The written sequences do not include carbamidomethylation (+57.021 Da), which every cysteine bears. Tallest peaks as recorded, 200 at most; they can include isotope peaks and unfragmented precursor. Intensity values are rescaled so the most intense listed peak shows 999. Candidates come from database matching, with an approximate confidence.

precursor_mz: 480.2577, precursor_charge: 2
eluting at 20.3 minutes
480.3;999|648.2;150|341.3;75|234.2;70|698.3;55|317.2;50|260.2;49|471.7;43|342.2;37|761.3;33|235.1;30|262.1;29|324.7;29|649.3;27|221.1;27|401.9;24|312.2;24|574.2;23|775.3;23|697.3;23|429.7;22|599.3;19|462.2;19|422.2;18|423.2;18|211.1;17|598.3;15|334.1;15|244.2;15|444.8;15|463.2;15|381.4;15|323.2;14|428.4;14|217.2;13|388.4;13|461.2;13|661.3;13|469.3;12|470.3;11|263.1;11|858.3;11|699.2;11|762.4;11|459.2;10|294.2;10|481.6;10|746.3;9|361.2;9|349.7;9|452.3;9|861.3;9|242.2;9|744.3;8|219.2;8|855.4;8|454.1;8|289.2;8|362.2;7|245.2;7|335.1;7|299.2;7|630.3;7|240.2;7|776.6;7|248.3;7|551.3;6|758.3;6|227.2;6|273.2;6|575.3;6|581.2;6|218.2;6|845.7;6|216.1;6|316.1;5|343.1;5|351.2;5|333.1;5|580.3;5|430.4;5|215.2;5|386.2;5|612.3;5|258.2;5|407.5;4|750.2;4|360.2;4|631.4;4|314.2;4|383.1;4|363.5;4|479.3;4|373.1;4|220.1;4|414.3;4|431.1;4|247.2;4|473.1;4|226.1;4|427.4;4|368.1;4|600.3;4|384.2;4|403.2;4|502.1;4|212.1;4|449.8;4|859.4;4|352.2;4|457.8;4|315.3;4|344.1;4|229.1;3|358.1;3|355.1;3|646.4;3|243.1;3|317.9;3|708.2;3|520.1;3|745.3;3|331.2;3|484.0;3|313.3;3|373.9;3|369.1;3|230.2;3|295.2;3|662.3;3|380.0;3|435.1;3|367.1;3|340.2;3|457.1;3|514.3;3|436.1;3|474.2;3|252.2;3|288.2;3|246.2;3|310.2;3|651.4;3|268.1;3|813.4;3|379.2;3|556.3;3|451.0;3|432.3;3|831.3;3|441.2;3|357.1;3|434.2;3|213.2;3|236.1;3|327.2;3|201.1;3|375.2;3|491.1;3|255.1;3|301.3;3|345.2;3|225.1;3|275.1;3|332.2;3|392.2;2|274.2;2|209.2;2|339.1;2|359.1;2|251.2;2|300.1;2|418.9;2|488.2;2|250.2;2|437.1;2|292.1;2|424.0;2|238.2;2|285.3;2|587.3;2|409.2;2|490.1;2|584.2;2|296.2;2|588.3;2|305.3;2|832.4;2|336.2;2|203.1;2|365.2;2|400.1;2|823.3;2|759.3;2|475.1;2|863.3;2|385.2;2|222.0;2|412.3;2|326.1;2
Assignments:
294.2,b3-H2O
312.2,b3
324.7,y6^2
381.4,y7^2
422.2,y4
429.7,y8^2
648.2,y6
649.3,y6 iso1
761.3,y7
762.4,y7 iso1
Peptide call: TPLPESSTK
Estimated probability: 0.99
Modified residues: none; Elemental formula: C41H70N10O16; Error: +3.9 ppm; Backbone bonds with an ion: 4 of 8; Protein: Biotin biosynthesis cytochrome P450 (bioI, P53554); Position in protein: 61-69; Taxon: Bacillus subtilis; Measured neutral mass: 958.501 Da; Residues whose order the peaks leave open: P4-E5, S6-K9

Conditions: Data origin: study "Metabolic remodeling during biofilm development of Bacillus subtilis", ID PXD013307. Species: Bacillus subtilis subsp. subtilis NCIB 3610 = ATCC 6051 = DSM 10. Conditions of this sample: strain: NCIB 3610; material: pellicle biofilm cells; time: 28 h. Proteolytic enzyme: trypsin. Fragmentation | HCD. Fragment m/z values are accurate only to about 0.5.